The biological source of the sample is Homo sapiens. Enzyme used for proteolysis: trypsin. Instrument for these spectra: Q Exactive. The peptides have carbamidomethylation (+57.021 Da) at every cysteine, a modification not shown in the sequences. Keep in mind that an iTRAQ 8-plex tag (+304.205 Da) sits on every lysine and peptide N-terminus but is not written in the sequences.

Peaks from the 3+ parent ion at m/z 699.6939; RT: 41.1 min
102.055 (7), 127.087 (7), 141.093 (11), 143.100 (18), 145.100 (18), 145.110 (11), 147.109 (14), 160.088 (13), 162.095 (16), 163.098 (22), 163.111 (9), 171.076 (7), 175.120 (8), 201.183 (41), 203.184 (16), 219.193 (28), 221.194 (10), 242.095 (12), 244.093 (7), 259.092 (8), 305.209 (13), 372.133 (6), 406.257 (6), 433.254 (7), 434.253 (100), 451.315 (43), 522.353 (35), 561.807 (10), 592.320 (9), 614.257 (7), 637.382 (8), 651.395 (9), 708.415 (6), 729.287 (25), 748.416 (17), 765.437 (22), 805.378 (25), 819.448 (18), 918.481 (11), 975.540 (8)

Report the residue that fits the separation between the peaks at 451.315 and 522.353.
With a residue mass of 71.037, alanine (A) matches the gap of 71.038.

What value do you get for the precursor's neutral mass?
First m/z − 1.00728, then × 3: 2096.060 Da.

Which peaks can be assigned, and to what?
immonium E 102.055
int(NE) 244.093
whole tag 305.209
int(PCGG) 372.133
a1 406.257
b1 434.253
y1 451.315
y2 522.353
int(PCGGLE) 614.257
y3 651.395
y4-NH3 748.416
y4 765.437
b5 805.378

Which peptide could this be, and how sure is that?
{"EPCGGLEDAVNEAK": 0.99}

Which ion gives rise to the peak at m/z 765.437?
mz=765.437; ion=y4; description=the last 4 residues (NEAK), charge 1+